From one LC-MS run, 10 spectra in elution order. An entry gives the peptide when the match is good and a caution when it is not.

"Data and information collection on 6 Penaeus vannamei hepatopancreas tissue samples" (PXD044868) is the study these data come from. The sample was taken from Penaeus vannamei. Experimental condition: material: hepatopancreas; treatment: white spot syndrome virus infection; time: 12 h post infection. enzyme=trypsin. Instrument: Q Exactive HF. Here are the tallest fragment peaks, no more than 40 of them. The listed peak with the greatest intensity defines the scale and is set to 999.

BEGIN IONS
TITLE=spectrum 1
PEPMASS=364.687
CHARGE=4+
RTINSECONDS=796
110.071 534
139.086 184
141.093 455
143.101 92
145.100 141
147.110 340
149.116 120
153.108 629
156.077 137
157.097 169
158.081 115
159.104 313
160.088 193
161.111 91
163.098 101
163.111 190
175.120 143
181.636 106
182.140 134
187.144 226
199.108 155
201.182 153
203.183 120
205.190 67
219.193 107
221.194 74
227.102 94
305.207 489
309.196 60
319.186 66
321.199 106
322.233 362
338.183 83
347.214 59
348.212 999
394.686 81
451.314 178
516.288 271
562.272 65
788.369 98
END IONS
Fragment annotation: 175.120 is y1; 338.183 is y2; 562.272 is y4; 788.369 is y6; 394.686 is y6 2+; 110.071 is H immonium
Peptide call: (itraq8)-HPEPESHYR
Reliability: 0.90
Monoisotopic mass: 1454.7209 Da
Explained intensity: 12%
Measured neutral mass: 1454.719 Da

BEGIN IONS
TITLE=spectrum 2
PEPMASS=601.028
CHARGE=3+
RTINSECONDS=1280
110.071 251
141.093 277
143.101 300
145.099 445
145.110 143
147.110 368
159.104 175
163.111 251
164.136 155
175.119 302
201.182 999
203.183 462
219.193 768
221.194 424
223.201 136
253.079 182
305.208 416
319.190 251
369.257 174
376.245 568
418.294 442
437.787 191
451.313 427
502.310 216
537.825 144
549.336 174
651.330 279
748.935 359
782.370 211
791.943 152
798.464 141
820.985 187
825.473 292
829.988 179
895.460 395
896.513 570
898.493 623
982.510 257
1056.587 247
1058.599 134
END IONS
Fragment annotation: 451.313 is y1; 798.464 is y4; 369.257 is b1 2+; 437.787 is b2 2+; 502.310 is b3 2+; 537.825 is b4 2+; 110.071 is H immonium; 305.208 is tag ion
Peptide call: (itraq8)-K(itraq8)HEAFEK(itraq8)
Reliability: 0.90
Monoisotopic mass: 1800.0662 Da
Explained intensity: 15%
Measured neutral mass: 1800.062 Da

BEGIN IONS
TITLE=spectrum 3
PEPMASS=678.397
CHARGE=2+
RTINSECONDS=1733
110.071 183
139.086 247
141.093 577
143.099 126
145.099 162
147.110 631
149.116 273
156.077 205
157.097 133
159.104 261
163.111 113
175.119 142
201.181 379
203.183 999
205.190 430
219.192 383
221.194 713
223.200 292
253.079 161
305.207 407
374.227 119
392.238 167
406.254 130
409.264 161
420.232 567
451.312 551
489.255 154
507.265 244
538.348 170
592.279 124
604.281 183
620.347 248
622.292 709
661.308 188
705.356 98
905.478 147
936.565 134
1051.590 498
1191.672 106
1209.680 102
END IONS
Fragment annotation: 451.312 is y1; 392.238 is b1; 620.347 is b3; 905.478 is b6
Peptide call: (itraq8)-SLDAVDK(itraq8)
Reliability: 0.30
Next best: (itraq8)-TVDLGDK(itraq8) (0.30)
The fragments do not clearly separate these candidates.
Measured neutral mass: 1354.779 Da

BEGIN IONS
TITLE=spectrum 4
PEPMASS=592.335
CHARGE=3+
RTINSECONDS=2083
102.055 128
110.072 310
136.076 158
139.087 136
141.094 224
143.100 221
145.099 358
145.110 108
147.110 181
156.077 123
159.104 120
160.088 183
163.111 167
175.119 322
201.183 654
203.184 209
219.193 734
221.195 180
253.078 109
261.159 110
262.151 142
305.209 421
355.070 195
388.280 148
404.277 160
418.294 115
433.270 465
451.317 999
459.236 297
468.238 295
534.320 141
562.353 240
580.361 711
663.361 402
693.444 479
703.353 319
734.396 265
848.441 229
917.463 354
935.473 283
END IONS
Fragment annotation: 451.317 is y1; 580.361 is y2; 693.444 is y3; 433.270 is b1; 534.320 is b2; 663.361 is b3; 734.396 is b4; 848.441 is b5; 935.473 is b6; 562.353 is y2-H2O; 917.463 is b6-H2O; 261.159 is int. FL; 102.055 is E immonium
Peptide call: (itraq8)-QTEANSFLEK(itraq8)
Reliability: 0.90
Monoisotopic mass: 1773.9722 Da
Explained intensity: 42%
Measured neutral mass: 1773.983 Da

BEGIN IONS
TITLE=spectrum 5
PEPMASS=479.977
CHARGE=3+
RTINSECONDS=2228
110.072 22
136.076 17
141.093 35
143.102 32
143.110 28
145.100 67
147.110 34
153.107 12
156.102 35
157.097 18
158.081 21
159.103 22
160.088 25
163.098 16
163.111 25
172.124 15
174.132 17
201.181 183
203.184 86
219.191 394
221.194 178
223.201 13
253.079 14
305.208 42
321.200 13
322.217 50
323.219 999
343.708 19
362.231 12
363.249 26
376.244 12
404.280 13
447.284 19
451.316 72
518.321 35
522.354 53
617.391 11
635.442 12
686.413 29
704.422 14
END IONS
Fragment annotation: 451.316 is y1; 522.354 is y2; 635.442 is y3; 376.244 is b1; 447.284 is b2; 518.321 is b3; 617.391 is b4; 704.422 is b5; 686.413 is b5-H2O
Peptide call: (itraq8)-AAAVSVLAK(itraq8)
Reliability: 0.90
Monoisotopic mass: 1436.9176 Da
Explained intensity: 9%
Measured neutral mass: 1436.909 Da

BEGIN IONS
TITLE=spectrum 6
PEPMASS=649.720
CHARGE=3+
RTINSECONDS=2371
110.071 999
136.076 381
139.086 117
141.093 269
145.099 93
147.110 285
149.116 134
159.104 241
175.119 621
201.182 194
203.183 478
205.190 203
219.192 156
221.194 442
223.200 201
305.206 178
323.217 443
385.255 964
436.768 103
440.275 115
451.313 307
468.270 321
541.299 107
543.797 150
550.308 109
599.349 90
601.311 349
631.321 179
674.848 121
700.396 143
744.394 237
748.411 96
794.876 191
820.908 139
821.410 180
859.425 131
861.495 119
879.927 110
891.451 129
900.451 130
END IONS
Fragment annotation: 451.313 is y1; 748.411 is b4; 861.495 is b5; 550.308 is b7 2+; 541.299 is b7-H2O 2+; 110.071 is H immonium
Peptide call: (itraq8)-NLSEIHTLVQGK(itraq8)
Reliability: 0.90
Monoisotopic mass: 1946.1410 Da
Explained intensity: 17%
Measured neutral mass: 1946.138 Da

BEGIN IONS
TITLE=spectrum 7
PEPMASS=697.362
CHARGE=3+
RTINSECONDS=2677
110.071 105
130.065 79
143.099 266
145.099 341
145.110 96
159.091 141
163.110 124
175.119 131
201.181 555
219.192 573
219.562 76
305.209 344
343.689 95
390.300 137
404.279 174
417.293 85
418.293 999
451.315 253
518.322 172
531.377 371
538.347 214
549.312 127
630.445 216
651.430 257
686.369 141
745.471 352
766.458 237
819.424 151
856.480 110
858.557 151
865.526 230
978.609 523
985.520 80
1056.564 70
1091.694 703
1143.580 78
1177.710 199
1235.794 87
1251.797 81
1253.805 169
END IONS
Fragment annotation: 175.119 is y1; 549.312 is y4; 686.369 is y5; 343.689 is y5 2+; 856.480 is y7; 985.520 is y8; 1056.564 is y9; 1143.580 is y10; 404.279 is b1; 518.322 is b2; 819.424 is b4; 110.071 is H immonium; 159.091 is W immonium; 305.209 is tag ion
Peptide call: (itraq8)-VNWDQSAEGIHNFIR
Reliability: 0.99
Monoisotopic mass: 2089.0648 Da
Explained intensity: 21%
Measured neutral mass: 2089.064 Da

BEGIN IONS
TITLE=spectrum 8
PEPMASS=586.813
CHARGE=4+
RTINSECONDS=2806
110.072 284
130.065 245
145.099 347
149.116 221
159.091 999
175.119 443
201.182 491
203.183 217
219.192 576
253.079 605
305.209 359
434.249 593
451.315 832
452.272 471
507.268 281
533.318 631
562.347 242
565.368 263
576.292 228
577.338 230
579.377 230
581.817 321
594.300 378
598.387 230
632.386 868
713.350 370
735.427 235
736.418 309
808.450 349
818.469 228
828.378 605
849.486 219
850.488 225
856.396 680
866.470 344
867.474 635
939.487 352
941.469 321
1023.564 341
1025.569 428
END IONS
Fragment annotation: 451.315 is y1; 598.387 is y2; 507.268 is b2; 594.300 is b3; 856.396 is b5; 736.418 is y10-NH3 2+; 576.292 is b3-H2O; 110.072 is H immonium; 305.209 is tag ion
Peptide call: (itraq8)-SDSFDLNVALQDHFK(itraq8)
Reliability: 0.90
Monoisotopic mass: 2343.2320 Da
Explained intensity: 22%
Measured neutral mass: 2343.223 Da
Apparently also in the isolation window: (itraq8)-EVVWIDC(cam)GIHAR, 3+, precursor 586.98. Ions: 175.119 is y1; 533.318 is b2; 632.386 is b3; 713.350 is y6; 818.469 is b4; 828.378 is y7

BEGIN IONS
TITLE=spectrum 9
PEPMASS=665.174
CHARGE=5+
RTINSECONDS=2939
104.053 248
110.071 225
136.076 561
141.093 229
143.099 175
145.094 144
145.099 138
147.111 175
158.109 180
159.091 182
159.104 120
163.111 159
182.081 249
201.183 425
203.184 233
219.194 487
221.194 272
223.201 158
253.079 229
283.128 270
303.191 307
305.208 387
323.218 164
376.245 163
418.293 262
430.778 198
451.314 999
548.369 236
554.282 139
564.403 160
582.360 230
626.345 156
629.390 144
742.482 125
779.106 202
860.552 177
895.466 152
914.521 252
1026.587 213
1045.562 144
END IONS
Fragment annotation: 451.314 is y1; 582.360 is y2; 376.245 is b1; 626.345 is b3; 895.466 is b10 2+; 779.106 is b12 3+; 104.053 is M immonium; 136.076 is Y immonium
Peptide call: (itraq8)-AYSIMK(itraq8)DEDQIK(itraq8)YEIMK(itraq8)
Reliability: 0.90
Monoisotopic mass: 3320.8435 Da
Explained intensity: 28%
Measured neutral mass: 3320.834 Da

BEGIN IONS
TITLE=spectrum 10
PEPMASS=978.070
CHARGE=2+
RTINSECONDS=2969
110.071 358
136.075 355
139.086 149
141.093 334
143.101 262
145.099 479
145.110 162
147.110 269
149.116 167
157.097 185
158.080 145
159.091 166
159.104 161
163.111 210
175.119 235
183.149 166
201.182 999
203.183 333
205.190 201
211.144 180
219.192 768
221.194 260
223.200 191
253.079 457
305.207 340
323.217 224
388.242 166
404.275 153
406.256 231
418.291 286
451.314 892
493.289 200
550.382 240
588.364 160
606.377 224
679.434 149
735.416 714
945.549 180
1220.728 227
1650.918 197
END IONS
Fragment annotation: 451.314 is y1; 550.382 is y2; 679.434 is y3; 1220.728 is y8; 406.256 is b1; 493.289 is b2; 606.377 is b3; 735.416 is b4; 945.549 is b6; 588.364 is b3-H2O
Peptide call: (itraq8)-TSLEPLMSIEVK(itraq8)
Reliability: 0.99
Monoisotopic mass: 1954.1270 Da
Explained intensity: 27%
Measured neutral mass: 1954.125 Da